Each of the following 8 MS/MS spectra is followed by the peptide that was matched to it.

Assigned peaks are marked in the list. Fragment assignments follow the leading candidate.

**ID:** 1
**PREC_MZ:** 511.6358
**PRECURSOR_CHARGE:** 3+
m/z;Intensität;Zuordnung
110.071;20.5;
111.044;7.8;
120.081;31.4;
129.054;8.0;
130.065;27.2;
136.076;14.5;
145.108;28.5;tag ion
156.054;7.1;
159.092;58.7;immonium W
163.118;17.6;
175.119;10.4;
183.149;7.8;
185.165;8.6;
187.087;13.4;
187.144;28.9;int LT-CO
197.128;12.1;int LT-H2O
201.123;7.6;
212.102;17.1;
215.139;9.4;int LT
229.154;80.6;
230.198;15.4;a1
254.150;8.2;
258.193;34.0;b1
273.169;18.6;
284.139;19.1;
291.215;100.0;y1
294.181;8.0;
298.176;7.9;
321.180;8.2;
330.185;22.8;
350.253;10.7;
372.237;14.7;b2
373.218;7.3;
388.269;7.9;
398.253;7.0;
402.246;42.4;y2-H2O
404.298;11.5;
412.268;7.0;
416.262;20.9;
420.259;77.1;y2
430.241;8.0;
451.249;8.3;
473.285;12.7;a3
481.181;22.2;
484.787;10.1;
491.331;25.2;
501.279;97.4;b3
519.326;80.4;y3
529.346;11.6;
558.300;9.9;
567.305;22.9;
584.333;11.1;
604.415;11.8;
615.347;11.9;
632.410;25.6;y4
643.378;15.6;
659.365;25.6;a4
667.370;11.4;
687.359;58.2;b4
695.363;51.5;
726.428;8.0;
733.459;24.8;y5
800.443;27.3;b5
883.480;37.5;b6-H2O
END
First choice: (+144.10)-INEWLTLVEK(+144.10)
Confidence: 99%
Elemental formula: C66[13C]6H117N15[15N]2O19; Theoretical neutral mass: 1531.8854 Da; Protein's organism: Mus musculus; Residues the ladder does not order: none

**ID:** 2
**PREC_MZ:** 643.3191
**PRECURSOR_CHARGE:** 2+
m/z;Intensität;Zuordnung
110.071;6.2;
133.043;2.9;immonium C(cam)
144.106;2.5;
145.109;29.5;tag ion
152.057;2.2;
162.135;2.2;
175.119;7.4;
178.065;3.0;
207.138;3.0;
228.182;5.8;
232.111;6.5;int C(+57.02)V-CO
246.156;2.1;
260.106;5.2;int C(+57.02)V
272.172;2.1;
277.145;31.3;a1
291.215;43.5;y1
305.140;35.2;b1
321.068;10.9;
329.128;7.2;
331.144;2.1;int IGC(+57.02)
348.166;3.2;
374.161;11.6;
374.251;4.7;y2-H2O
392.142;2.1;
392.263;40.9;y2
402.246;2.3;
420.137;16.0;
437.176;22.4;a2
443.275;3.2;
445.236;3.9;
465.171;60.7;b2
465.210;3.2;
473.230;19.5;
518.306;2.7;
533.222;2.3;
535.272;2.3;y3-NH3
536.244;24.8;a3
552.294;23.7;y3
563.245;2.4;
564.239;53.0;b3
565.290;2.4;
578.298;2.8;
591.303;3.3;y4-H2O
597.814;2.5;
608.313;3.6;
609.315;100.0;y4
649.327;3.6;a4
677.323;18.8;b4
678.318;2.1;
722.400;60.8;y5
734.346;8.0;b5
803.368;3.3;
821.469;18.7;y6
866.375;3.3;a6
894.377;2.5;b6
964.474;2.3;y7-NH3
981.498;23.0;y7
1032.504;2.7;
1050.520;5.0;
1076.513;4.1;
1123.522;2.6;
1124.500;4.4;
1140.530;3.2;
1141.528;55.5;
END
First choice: (+144.10)-C(+57.02)C(+57.02)VIGC(+57.02)TK(+144.10)
Confidence: 99%
Elemental formula: C46[13C]6H92N14[15N]2O15S3; Theoretical neutral mass: 1284.6232 Da; Protein's organism: Mus musculus; Residues the ladder does not order: none

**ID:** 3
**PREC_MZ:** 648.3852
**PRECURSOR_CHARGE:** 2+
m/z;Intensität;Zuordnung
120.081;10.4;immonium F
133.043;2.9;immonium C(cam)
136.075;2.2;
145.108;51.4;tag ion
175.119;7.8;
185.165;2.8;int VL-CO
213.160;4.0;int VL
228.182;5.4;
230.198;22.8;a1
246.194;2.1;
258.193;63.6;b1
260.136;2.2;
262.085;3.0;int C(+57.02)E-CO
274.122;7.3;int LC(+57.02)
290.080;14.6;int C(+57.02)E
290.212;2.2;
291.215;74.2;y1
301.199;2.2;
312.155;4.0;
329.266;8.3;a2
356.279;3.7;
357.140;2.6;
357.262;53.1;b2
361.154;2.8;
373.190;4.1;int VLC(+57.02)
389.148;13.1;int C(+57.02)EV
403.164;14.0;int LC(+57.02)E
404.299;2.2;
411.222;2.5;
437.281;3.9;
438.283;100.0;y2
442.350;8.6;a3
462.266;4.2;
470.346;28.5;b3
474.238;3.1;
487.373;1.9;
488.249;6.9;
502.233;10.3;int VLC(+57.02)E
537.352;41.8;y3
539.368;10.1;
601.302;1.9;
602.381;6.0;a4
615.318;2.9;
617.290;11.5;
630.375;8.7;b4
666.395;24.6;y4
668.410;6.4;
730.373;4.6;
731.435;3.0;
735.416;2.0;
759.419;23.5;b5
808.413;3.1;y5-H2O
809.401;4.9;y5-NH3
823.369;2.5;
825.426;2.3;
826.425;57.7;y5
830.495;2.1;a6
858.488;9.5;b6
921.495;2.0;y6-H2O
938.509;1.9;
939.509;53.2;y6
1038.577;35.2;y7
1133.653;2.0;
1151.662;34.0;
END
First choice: (+144.10)-LVLC(+57.02)EVFK(+144.10)
Confidence: 99%
Elemental formula: C55[13C]6H102N12[15N]2O14S; Theoretical neutral mass: 1294.7563 Da; Residues the ladder does not order: none

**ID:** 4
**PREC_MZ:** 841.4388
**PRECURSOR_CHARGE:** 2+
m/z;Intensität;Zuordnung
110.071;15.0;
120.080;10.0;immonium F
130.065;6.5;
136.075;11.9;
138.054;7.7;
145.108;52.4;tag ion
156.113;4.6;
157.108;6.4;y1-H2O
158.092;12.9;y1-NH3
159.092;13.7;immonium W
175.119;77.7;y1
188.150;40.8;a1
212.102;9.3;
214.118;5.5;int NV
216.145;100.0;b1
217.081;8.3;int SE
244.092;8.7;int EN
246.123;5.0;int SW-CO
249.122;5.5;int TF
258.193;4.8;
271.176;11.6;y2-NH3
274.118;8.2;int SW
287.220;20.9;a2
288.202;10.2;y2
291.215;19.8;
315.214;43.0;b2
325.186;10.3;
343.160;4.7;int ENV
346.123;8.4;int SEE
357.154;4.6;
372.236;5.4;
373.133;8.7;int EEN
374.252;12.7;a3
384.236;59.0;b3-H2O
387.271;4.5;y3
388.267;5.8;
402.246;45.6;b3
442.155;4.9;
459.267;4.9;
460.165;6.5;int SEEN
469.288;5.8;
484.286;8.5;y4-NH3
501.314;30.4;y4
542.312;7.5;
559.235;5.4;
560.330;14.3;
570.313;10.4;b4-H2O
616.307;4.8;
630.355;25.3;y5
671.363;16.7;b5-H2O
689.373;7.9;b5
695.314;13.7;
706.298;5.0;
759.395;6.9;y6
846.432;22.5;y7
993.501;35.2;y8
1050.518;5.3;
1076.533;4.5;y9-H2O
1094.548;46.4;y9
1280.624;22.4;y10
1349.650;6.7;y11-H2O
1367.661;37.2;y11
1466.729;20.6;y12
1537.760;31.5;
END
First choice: (+144.10)-AVSWTFSEENVIR
Confidence: 99%
Elemental formula: C73[13C]3H116N19[15N]O23; Theoretical neutral mass: 1680.8593 Da; Protein's organism: Mus musculus; Residues the ladder does not order: none

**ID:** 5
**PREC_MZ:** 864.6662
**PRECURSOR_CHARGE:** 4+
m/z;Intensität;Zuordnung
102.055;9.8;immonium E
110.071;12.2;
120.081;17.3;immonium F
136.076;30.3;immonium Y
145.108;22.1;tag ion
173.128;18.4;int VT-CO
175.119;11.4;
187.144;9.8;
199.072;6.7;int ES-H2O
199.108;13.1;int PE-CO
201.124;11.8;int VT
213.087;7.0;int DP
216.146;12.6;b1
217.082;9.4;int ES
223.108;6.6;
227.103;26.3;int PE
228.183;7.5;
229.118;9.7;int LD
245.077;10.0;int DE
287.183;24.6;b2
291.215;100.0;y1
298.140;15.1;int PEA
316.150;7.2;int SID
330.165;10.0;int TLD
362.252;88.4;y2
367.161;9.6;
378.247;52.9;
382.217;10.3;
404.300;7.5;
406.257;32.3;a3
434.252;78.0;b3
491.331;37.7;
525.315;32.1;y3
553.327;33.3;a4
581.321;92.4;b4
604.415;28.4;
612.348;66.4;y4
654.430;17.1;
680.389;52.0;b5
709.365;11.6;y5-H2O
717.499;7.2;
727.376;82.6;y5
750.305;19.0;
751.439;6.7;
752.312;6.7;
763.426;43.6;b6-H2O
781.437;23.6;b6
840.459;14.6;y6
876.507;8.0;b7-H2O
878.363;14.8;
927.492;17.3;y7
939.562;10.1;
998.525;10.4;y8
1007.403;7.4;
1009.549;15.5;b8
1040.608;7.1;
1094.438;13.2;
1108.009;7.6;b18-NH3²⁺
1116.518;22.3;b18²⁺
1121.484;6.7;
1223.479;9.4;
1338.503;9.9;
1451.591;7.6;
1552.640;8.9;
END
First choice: (+144.10)-AAFFVTLDESEQGYREEDPEASIDSYAK(+144.10)
Confidence: 99%
Elemental formula: C147[13C]6H227N35[15N]2O54; Theoretical neutral mass: 3454.6296 Da; Protein's organism: Mus musculus; Residues the ladder does not order: L7-D8, E9-D18, P19-E20

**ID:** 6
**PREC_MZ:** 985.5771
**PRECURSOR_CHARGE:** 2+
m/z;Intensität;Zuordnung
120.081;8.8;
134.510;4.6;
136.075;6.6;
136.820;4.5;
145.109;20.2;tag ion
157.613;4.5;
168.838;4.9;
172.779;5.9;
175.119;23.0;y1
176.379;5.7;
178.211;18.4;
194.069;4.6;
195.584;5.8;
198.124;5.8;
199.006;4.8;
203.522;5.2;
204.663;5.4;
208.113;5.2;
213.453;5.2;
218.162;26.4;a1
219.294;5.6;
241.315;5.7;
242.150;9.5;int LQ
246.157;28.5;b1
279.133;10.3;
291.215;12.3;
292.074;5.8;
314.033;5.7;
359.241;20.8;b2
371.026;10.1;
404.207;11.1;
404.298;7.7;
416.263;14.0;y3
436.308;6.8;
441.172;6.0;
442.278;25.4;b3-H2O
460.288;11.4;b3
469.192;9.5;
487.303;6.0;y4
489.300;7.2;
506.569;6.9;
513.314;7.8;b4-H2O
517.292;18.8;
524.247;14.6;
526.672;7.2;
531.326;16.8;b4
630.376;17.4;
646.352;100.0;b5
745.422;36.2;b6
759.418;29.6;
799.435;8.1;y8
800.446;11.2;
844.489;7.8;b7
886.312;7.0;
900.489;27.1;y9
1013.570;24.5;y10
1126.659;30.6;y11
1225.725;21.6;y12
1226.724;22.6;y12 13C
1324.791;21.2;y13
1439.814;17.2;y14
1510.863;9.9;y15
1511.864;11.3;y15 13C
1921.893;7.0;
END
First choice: (+144.10)-TLTADVVLLTASGPALQR
Confidence: 99%
Elemental formula: C84[13C]3H152N23[15N]O27; Theoretical neutral mass: 1969.1330 Da; Protein's organism: Mus musculus; Residues the ladder does not order: A11-P14, L16-Q17

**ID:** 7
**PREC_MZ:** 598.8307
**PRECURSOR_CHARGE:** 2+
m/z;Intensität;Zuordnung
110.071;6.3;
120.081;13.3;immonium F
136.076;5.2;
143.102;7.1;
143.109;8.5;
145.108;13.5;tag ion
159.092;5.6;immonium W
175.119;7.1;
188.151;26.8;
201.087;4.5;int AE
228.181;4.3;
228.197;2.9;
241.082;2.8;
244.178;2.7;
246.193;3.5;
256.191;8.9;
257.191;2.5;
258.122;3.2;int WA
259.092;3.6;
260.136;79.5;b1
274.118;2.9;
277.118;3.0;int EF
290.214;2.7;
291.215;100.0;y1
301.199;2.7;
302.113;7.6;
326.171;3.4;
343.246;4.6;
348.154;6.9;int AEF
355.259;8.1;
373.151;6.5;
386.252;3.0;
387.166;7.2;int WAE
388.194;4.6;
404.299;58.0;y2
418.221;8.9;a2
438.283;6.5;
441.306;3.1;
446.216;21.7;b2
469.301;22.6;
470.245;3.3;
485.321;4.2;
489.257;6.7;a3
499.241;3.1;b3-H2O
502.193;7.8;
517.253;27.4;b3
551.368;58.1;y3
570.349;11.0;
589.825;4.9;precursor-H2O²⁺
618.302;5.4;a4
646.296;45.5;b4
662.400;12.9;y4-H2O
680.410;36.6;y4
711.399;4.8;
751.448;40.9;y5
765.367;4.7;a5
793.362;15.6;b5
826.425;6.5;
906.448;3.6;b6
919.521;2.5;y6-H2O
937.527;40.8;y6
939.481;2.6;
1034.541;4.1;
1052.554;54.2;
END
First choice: (+144.10)-DWAEFLK(+144.10)
Confidence: 99%
Elemental formula: C52[13C]6H85N11[15N]2O14; Theoretical neutral mass: 1195.6481 Da; Protein's organism: Mus musculus; Residues the ladder does not order: none

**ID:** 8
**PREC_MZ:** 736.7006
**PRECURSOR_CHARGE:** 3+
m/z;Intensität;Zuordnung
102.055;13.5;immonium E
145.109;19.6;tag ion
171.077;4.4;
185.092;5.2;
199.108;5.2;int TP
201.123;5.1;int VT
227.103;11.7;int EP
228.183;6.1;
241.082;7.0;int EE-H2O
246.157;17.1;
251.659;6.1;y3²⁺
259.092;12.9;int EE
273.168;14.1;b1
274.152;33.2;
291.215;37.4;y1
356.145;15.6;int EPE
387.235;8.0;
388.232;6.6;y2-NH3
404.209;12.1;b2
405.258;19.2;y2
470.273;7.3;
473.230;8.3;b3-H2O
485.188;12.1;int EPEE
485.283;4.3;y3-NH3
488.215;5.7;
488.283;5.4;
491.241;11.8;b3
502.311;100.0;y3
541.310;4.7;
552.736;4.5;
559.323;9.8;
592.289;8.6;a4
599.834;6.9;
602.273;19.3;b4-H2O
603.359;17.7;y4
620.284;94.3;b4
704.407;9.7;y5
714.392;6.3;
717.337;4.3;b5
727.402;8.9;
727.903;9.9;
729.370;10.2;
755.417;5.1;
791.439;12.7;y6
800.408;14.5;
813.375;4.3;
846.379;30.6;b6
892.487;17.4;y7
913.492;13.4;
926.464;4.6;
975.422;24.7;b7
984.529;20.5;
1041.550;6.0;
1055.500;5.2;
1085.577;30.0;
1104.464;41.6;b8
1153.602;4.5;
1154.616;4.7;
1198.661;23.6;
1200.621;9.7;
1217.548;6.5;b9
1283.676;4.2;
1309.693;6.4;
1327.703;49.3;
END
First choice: (+144.10)-QMSEPEEELVTSTTPNK(+144.10)
Confidence: 99%
Elemental formula: C87[13C]6H154N22[15N]2O35S; Theoretical neutral mass: 2207.0871 Da; Protein's organism: Mus musculus; Residues the ladder does not order: none

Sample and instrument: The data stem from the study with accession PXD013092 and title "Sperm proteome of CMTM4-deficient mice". Organism of origin: Mus musculus. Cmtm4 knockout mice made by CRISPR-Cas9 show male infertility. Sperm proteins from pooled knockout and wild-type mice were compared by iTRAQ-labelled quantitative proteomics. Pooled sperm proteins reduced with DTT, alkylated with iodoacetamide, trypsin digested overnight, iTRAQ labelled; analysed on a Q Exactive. Sample details: material: sperm; itraq mix: Cmtm4 knockout and wild type. Enzyme: trypsin. Mass spectrometer used: Q Exactive.